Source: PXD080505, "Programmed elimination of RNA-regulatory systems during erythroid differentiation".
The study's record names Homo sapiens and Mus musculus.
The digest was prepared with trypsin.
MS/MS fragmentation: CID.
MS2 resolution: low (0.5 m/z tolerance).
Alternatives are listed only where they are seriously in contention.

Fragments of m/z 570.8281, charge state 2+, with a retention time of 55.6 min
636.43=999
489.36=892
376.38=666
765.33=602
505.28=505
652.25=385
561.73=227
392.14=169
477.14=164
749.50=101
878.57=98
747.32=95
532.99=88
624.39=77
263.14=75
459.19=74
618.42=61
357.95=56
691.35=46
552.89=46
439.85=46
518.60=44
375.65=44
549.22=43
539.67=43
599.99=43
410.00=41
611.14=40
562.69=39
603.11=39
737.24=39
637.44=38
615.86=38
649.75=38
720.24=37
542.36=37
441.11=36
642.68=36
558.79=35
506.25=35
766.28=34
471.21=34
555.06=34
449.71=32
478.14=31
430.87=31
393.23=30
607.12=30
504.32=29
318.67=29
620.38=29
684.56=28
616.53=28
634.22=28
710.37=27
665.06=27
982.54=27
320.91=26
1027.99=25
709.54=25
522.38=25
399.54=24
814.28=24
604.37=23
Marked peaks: 376.38 (y1), 489.36 (y2), 636.43 (y3), 749.50 (y4), 878.57 (y5), 263.14 (b2), 392.14 (b3), 505.28 (b4), 652.25 (b5), 765.33 (b6), 618.42 (y3-H2O), 634.22 (b5-H2O), 747.32 (b6-H2O), 561.73 (parent-H2O 2+), 393.23 (b3 isotope), 506.25 (b4 isotope), 637.44 (y3 isotope), 766.28 (b6 isotope)
Rank 1: FDEIFLK(tmt) (prob. 0.98)
Modifications: a TMT 6/10/11-plex tag on K7
Intensity explained: 73%
Cleavages seen: 5 of 6
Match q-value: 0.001
Residues the ladder does not order: F1-D2